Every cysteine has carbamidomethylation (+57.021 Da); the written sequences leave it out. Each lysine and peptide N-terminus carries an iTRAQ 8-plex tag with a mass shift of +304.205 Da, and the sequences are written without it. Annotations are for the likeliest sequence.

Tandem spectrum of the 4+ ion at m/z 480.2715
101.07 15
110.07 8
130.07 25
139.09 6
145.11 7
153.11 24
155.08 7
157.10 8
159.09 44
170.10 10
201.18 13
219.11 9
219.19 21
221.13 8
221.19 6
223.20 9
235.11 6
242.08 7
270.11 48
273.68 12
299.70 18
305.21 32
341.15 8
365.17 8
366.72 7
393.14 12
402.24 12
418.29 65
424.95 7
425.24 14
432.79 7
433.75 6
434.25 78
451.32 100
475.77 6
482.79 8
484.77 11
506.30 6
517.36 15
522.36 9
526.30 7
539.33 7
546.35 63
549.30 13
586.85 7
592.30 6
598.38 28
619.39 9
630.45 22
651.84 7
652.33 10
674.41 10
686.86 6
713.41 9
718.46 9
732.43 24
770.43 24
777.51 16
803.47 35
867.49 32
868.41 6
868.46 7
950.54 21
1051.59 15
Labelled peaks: y1 +K (451.32), y2 +F (598.38), y2++ (299.70), y3 +D (713.41), y4 +G (770.43), y5 +P (867.49), y5++ (434.25), y6++ +T (484.77), y9++ +WAF (686.86), b1 +I (418.29), b2 +Q (546.35), b3 +W (732.43), b4 +A (803.47), b5 +F (950.54), b6 +T (1051.59), y5-H2O++ (425.24), y7-H2O++ (549.30), parent-H2O++++ (475.77), internal-PG (155.08), internal-AF (219.11), internal-PGD (270.11), Q immonium (101.07), W immonium (159.09), tag ion (305.21)
Possible sequences:
1) IQWAFTPGDFK (0.99)
Chemical formula: C78[13C]14H136N20[15N]2O22 | Matched intensity: 64% | Bonds covered: 10 of 10 | Taxon: Phaeodactylum tricornutum

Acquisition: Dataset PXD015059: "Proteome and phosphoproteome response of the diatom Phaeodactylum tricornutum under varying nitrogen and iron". The biological material was derived from Phaeodactylum tricornutum. Conditions of this sample: material: cells. The proteins underwent trypsin digestion. For these measurements the instrument was LTQ Orbitrap Velos.